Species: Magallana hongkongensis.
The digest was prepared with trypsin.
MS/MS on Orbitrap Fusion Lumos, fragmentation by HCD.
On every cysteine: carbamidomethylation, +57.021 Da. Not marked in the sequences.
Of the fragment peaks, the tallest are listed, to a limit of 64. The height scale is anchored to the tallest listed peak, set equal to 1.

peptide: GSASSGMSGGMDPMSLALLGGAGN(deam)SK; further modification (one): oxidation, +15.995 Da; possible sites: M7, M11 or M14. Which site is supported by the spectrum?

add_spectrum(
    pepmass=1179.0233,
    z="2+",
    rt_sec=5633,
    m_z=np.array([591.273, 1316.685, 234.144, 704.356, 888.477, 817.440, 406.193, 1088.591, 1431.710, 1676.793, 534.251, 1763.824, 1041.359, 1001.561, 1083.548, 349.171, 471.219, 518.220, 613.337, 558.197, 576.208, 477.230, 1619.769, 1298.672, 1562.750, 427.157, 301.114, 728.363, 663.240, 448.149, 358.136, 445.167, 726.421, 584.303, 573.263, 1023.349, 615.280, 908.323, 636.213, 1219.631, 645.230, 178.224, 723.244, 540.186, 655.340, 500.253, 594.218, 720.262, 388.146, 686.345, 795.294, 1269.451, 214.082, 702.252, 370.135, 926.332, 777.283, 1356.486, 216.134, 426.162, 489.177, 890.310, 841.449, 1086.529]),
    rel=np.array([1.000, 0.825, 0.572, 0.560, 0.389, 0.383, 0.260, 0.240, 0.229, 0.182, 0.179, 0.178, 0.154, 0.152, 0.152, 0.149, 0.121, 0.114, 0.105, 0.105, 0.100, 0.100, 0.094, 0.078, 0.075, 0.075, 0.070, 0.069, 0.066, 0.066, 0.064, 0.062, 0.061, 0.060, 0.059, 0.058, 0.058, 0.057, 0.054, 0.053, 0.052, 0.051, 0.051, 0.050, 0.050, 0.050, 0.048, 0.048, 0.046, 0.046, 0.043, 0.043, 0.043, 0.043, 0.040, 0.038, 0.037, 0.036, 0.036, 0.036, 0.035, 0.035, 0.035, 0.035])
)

With the modification at M7, the peptide reads GSASSGM(ox)SGGMDPMSLALLGGAGN(deam)SK. Modification at M7 explains y17 at 1619.769, y18 at 1676.793 and y19 at 1763.824; modification at M11 does not. y14 at 1316.685, y15 at 1431.710 and y18 at 1676.793 will fit M7 but will not fit M14.

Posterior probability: 99%
Fragment assignments:
mz,ion
216.134,y2-H2O
234.144,y2
301.114,internal-GAGN(deam)
349.171,y3
406.193,y4
477.230,y5
500.253,internal-PMSLA
534.251,y6
573.263,y7-H2O
576.208,b7-H2O
591.273,y7
594.218,b7
613.337,internal-PMSLAL
663.240,b8-H2O
686.345,y8-H2O
704.356,y8
720.262,b9-H2O
777.283,b10-H2O
795.294,b10
817.440,y9
888.477,y10
908.323,b11-H2O
926.332,b11
1001.561,y11
1023.349,b12-H2O
1041.359,b12
1088.591,y12
1219.631,y13
1269.451,b14
1298.672,y14-H2O
1316.685,y14
1356.486,b15
1431.710,y15
1562.750,y16
1619.769,y17
1676.793,y18
1763.824,y19